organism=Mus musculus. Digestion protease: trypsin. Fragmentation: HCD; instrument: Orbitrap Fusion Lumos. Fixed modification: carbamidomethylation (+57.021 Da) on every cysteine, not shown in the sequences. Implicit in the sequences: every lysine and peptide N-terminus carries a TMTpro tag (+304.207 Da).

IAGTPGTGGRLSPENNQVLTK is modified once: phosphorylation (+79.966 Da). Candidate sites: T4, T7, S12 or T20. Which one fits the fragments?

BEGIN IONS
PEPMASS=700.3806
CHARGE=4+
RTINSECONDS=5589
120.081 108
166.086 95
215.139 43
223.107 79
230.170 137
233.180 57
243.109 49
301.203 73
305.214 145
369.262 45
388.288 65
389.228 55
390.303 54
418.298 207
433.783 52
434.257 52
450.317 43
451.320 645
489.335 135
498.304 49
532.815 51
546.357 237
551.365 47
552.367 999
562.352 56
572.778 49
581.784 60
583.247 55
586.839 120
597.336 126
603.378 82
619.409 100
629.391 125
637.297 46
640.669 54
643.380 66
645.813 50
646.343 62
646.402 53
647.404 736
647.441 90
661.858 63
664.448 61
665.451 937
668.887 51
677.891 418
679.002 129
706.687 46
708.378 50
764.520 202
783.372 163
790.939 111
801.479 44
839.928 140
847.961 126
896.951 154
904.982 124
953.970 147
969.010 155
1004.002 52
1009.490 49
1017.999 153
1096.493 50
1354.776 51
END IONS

Modified at S12: IAGTPGTGGRLS(+79.97)PENNQVLTK. Putting the modification on S12 matches b10^2+ at 586.839 and b11^2+ at 643.380; putting it on T7 does not. A fit to b10^2+ at 586.839, b11^2+ at 643.380 and b4 at 647.404 is obtained with S12 and not with T4. The observation of y2 at 552.367, y3 at 665.451 and y4 at 764.520 is consistent with S12 and inconsistent with T20.

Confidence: 99%
Assignments:
- 552.367: y2
- 665.451: y3
- 647.404: b4
- 451.320: y1
- 677.891: b12-98^2+
- 546.357: b3
- 418.298: b1
- 764.520: y4
- 969.010: b17-98^2+
- 896.951: b15^2+
- 1017.999: b17^2+
- 953.970: b16^2+
- 305.214: cleaved tag
- 839.928: b14^2+
- 489.335: b2
- 847.961: b15-98^2+
- 629.391: b4-18
- 904.982: b16-98^2+
- 586.839: b10^2+
- 790.939: b14-98^2+
- 619.409: a4
- 647.441: y3-18
- 643.380: b11^2+
- 583.247: internal PENNQ
- 390.303: a1
- 1354.776: b12-98
- 1009.490: b17-17^2+
- 243.109: internal NQ
- 801.479: b6
- 215.139: internal LT